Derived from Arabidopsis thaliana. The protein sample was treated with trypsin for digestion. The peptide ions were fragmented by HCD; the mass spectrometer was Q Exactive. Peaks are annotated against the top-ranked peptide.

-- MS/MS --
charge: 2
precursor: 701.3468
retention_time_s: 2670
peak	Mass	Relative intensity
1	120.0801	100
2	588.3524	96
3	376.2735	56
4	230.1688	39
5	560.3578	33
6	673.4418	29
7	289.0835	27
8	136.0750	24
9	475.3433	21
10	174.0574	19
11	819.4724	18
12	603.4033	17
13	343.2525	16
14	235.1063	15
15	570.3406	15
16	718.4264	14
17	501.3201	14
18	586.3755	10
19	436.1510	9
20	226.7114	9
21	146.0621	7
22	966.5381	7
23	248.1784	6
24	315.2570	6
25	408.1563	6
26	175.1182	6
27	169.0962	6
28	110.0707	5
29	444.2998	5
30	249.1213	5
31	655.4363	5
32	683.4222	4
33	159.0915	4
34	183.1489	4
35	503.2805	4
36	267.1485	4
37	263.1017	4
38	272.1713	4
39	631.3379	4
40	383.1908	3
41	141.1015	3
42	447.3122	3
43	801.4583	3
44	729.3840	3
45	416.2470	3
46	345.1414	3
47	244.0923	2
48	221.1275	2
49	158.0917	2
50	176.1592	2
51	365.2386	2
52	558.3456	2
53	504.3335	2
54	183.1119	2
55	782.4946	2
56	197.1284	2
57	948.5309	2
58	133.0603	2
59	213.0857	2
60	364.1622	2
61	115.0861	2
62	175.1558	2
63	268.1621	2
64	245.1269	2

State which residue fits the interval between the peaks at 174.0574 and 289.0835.
Observed 115.0261, residue mass 115.0269, matched to aspartate (D).

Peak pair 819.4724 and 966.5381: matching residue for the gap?
Difference 147.0657, in line with phenylalanine (F) (residue mass 147.0684).

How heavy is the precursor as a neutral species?
With 1.00728 as the proton mass, (m/z − 1.00728) × 2 = 1400.679 Da.

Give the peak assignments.
mz,ion
376.2735,y1 +K[TMT6plex]
475.3433,y2 +V
603.4033,y3 +Q
718.4264,y4 +D
819.4724,y5 +T
966.5381,y6 +F
174.0574,b1 +[Acetyl]-M
289.0835,b2 +D
436.1510,b3 +F
586.3755,y3-NH3
801.4583,y5-H2O
948.5309,y6-H2O
146.0621,a1
408.1563,a3
221.1275,int FT-CO
235.1063,int DF-CO
244.0923,int DQ
249.1213,int FT
263.1017,int DF
345.1414,int TDQ
120.0801,immonium F
230.1688,intact tag

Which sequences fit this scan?
1. [Acetyl]-MDFFTDQVK[TMT6plex] (99%)

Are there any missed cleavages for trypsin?
Zero missed sites.

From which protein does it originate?
Nodulin-related protein 1 (NRP1, Q9ZQ80), residues 1 to 9; the same sequence is also encoded elsewhere (other genes: 3).

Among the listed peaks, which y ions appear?
y1, y2, y3, y4, y5 and y6.